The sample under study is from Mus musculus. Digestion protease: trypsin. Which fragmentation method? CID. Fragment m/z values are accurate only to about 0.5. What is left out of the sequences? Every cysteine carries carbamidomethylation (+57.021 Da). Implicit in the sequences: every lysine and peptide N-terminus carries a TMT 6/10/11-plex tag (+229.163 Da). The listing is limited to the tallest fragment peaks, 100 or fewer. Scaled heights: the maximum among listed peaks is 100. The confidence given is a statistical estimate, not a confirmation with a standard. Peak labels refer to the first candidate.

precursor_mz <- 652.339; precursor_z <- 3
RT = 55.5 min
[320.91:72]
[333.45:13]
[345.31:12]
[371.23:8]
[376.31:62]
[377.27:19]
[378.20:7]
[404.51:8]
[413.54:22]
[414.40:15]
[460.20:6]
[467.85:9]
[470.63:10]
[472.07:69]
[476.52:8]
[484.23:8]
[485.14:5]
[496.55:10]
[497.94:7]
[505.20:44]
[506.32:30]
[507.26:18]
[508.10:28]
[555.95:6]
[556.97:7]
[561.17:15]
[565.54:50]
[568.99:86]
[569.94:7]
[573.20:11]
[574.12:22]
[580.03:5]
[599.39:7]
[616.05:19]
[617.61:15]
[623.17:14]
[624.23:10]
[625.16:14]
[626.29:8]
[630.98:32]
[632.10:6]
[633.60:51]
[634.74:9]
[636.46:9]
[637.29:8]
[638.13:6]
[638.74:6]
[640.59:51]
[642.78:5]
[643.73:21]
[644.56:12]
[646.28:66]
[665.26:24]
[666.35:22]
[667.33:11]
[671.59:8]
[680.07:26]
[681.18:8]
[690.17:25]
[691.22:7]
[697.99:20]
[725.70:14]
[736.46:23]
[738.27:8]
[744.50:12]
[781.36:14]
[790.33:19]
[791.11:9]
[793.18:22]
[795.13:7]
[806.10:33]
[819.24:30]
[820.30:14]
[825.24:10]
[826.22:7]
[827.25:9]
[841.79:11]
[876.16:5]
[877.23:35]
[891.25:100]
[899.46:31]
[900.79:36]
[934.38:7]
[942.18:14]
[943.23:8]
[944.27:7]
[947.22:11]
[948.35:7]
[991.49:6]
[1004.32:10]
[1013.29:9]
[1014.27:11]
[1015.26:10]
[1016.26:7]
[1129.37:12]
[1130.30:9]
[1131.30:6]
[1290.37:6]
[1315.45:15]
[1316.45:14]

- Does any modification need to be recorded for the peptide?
  Nope.

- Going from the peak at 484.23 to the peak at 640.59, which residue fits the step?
  Taking the difference yields 156.36, in agreement with arginine (R), residue mass 156.10.

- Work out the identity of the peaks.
  371.23	y3 +PVR
484.23	y4 +L
640.59	y5 +R
320.91	y5++
476.52	y8++ +PVD
505.20	y9++ +G
568.99	y11++ +GA
633.60	y12++ +E
697.99	y13++ +E
806.10	y15++ +SE
561.17	b3 +DSE
690.17	b4 +E
819.24	b5 +E
876.16	b6 +G
947.22	b7 +A
1004.32	b8 +G
1315.45	b11 +PVD
736.46	b12++ +R
793.18	b13++ +L
841.79	b14++ +P
891.25	b15++ +V
738.27	y6-NH3
991.49	y9-NH3
646.28	parent-H2O+++
691.22	b4 isotope
820.30	b5 isotope
948.35	b7 isotope
1316.45	b11 isotope

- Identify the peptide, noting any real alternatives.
  DSEEEGAGPVDRLPVR
Match confidence: very high
Other candidates: nothing close

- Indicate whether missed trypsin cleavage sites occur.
  Missed cleavages: 1; C-terminal to R12.